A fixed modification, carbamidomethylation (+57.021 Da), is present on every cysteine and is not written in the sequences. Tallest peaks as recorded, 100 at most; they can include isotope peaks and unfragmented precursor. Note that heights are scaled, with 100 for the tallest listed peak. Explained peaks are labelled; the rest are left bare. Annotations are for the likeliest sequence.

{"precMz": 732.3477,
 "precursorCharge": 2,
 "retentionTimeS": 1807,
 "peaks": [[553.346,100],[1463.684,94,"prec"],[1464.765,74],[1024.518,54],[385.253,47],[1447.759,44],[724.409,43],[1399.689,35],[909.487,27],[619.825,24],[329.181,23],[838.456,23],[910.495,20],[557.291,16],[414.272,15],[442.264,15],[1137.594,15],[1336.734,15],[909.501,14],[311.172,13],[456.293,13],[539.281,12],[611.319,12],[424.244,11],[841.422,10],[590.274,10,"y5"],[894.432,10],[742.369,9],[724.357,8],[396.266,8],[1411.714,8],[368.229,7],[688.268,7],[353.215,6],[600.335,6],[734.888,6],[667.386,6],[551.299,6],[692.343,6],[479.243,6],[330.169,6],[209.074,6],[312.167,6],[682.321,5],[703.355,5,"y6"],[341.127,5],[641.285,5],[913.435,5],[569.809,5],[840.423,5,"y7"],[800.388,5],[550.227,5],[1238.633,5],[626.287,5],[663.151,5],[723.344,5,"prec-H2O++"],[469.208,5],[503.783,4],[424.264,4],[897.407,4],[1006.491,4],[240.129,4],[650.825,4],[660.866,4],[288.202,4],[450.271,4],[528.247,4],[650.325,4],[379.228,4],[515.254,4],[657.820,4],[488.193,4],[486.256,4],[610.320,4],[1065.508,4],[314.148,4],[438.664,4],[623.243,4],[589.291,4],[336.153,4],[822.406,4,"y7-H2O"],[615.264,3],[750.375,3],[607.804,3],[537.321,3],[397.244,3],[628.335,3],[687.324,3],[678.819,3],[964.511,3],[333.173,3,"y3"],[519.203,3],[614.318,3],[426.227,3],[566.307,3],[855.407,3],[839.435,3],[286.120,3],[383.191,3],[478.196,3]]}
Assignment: TM[Oxidation]DLFHIQEEGK [90%]
Formula: C63H98N16O22S; Precursor error: +3.2 ppm; Explained intensity: 11%; Cleavages seen: 4 of 11; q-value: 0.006; Species: Caulobacter vibrioides; Observed mass: 1462.681 Da

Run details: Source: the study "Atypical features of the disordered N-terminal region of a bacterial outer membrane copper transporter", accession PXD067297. Species of origin: Caulobacter vibrioides NA1000. Sample conditions: strain: NA1000; medium: PYE. Digestion protease: trypsin. Mass spectrometer: timsTOF Pro.